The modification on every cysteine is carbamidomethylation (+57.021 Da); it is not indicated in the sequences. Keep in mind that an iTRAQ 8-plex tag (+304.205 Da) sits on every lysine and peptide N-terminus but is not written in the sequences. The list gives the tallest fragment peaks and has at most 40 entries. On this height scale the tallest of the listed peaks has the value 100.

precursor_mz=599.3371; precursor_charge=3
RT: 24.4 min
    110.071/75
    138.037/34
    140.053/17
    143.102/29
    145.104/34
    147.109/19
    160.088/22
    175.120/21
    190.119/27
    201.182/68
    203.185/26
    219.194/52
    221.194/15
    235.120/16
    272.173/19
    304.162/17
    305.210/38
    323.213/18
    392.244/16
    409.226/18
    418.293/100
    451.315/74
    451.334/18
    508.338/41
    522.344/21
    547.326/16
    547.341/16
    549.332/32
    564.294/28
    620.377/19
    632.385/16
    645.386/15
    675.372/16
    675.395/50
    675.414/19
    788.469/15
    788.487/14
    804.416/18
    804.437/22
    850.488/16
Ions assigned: 451.32 is y1 +K; 508.34 is y2 +G; 418.29 is b1 +L; 547.34 is b2 +E; 675.40 is b3 +Q; 788.49 is b4 +I; 110.07 is imm H; 305.21 is cleaved tag
Best candidate: LEQIFSEHGK
Match probability: 99%
Calculated mass: 1795.0090 Da
Precursor mass error: -10.8 ppm
Intensity explained: 36%
Backbone bonds with an ion: 6 of 9
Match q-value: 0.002

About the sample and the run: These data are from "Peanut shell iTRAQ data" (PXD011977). Species: Arachis hypogaea. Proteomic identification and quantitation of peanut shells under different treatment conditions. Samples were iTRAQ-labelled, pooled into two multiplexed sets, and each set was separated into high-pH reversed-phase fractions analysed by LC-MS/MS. The sample: run type: fraction series; material: shell; extract: high-pH reversed-phase peptide fraction; itraq channels: mixed treatment conditions. The digest was prepared with trypsin. For these measurements the instrument was TripleTOF 5600.